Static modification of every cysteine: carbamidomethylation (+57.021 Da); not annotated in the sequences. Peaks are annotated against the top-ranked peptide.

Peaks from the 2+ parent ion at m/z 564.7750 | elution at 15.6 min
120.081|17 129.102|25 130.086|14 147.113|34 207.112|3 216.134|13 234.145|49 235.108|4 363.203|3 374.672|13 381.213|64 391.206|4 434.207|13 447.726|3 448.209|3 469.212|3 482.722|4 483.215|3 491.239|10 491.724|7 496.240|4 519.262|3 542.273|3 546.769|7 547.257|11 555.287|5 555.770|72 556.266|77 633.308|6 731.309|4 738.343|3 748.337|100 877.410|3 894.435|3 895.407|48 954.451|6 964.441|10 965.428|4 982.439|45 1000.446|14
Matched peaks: 147.113 (y1), 234.145 (y2), 381.213 (y3), 496.240 (y4), 738.343 (y6), 894.435 (y7), 447.726 (y7++), 491.239 (y8++), 235.108 (b2), 391.206 (b3), 519.262 (b4), 633.308 (b5), 748.337 (b6), 374.672 (b6++), 895.407 (b7), 448.209 (b7++), 982.439 (b8), 491.724 (b8++), 129.102 (y1-H2O), 130.086 (y1-NH3), 216.134 (y2-H2O), 363.203 (y3-H2O), 731.309 (b6-NH3), 482.722 (b8-H2O++), 483.215 (b8-NH3++), 207.112 (a2), 555.770 (precursor-H2O++), 556.266 (precursor-NH3++), 120.081 (imm. F)
Rank 1: FSRQNDFSK [firm]
Matched intensity: 89% | Bonds covered: 8 of 8 | Order not fixed by the main ion series: none

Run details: Conditions of this sample: run type: standard. Fragmentation was carried out by HCD. Sample: chemically synthesised peptides.